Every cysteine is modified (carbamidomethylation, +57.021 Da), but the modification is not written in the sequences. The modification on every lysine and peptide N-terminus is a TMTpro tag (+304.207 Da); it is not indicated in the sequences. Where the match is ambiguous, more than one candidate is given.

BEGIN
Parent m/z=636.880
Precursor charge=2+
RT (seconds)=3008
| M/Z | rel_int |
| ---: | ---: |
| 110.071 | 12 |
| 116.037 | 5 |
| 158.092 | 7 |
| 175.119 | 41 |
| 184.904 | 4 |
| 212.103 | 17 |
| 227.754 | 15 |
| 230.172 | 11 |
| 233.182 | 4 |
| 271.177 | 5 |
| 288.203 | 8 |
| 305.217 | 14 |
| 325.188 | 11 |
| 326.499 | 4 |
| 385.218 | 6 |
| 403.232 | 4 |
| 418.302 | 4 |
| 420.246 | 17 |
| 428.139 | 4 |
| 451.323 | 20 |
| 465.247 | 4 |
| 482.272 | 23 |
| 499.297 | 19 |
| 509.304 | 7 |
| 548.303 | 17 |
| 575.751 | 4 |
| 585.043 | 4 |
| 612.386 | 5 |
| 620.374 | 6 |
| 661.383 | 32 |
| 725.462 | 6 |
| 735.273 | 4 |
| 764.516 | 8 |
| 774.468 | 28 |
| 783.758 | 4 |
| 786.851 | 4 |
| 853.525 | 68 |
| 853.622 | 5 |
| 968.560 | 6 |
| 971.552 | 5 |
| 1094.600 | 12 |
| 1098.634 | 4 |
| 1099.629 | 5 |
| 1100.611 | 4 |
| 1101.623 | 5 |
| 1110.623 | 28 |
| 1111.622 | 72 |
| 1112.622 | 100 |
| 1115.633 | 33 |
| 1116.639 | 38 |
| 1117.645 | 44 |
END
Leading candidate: DQLLPNLR
Certainty: strong
Modifications: only the fixed ones
Calculated mass: 1271.7522 Da
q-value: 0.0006
Protein match: Pterin-4-alpha-carbinolamine dehydratase (PCBD1, P61457)
Residues: 14-21
Protein's organism: Homo sapiens
Observed mass: 1271.745 Da
Residues the ladder does not order: P5-N6
Peak identities:
- y1-NH3, 158.092
- y1, 175.119
- y2-NH3, 271.177
- y2, 288.203
- tag ion, 305.217
- internal-LPN, 325.188
- y3-NH3, 385.218
- b1, 420.246
- y4-NH3, 482.272
- y4, 499.297
- b2, 548.303
- y5, 612.386
- b3, 661.383
- y6, 725.462
- b4, 774.468
- y7, 853.525
- b7, 1098.634
- b7 M+1, 1099.629

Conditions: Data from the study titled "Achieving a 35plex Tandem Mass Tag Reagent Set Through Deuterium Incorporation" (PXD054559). The biological source of the sample is Homo sapiens. Sample details: material: cells. Proteins were subjected to digestion with trypsin. Tandem mass spectra were obtained by HCD.